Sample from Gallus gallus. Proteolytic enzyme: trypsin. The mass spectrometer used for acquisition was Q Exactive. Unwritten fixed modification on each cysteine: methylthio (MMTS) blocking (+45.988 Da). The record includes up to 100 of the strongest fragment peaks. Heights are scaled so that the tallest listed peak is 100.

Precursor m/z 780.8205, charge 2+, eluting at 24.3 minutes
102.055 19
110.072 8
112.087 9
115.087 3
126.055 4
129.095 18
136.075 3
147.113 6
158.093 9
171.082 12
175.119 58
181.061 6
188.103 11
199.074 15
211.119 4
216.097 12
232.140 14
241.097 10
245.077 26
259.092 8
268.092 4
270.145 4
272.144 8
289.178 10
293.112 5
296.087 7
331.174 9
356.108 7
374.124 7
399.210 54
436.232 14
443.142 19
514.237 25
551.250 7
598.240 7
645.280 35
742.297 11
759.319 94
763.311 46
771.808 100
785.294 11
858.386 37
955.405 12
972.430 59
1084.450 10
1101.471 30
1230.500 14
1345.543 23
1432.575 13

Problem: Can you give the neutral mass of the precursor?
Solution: The calculation (m/z − 1.00728) × 2 returns 1559.626 Da.

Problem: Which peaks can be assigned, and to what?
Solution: [(102.055, "immonium E"), (110.072, "immonium H"), (112.087, "immonium R-NH3"), (158.093, "y1-NH3"), (175.119, "y1"), (188.103, "a2"), (199.074, "b2-NH3"), (216.097, "b2"), (245.077, "int. DE"), (259.092, "int. EE"), (399.210, "y3"), (443.142, "b4-NH3"), (514.237, "y4"), (645.280, "y5"), (742.297, "y6-NH3"), (759.319, "y6"), (771.808, "p-H2O^2+"), (785.294, "b7-NH3"), (858.386, "y7"), (955.405, "y8-NH3"), (972.430, "y8"), (1084.450, "y9-NH3"), (1101.471, "y9"), (1345.543, "y11"), (1432.575, "y12")]

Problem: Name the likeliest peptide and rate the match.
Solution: QSDEENVNMDSHR [very high]

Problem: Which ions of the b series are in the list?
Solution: b2.